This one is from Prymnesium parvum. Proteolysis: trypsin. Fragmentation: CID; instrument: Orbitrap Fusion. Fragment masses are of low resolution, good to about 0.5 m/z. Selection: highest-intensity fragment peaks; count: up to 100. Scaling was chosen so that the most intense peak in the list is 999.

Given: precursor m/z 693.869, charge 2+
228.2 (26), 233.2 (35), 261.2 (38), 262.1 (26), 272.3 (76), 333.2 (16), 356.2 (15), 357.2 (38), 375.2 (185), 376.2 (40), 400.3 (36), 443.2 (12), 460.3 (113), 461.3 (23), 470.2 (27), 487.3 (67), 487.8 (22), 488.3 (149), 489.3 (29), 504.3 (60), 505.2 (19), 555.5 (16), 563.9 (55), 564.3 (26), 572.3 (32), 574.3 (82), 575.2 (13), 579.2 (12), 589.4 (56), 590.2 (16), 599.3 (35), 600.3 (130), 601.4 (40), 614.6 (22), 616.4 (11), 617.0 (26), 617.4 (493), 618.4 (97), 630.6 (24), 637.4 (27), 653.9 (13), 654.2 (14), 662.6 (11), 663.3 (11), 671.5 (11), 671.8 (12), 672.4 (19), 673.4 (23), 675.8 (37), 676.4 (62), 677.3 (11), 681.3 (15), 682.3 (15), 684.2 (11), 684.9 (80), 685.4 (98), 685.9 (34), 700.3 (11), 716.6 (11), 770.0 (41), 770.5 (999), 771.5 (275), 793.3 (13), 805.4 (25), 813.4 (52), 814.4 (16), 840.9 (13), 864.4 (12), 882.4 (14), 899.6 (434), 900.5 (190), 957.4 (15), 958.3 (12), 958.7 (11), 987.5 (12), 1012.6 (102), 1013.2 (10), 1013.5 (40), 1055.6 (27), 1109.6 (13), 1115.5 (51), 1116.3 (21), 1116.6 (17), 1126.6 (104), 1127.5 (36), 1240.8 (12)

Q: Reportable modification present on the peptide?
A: No, nothing to report.

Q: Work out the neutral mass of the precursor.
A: Mass (neutral) 1385.723 Da, computed as (m/z − 1.00728) × 2.

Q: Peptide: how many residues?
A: A total of 12 residues.

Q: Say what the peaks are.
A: 233.2 [a2] | 261.2 [b2] | 272.3 [y2] | 357.2 [b3-H2O] | 375.2 [b3] | 376.2 [b3 13C] | 400.3 [y3] | 460.3 [a4] | 487.3 [y4] | 488.3 [b4] | 489.3 [b4 13C] | 563.9 [y10²⁺] | 574.3 [y5] | 575.2 [y5 13C] | 589.4 [a5] | 599.3 [b5-H2O] | 600.3 [b5-NH3] | 601.4 [b5-NH3 13C] | 617.4 [b5] | 618.4 [b5 13C] | 637.4 [y11²⁺] | 673.4 [y6] | 684.9 [precursor-H2O²⁺] | 770.5 [y7] | 771.5 [y7 13C] | 813.4 [b7] | 814.4 [b7 13C] | 899.6 [y8] | 900.5 [b8] | 1012.6 [y9] | 1115.5 [b10] | 1126.6 [y10] | 1127.5 [y10 13C]

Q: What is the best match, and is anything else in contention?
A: IFNIEPVSSQPR
Chance of being right: 0.99
Alternatives: nothing close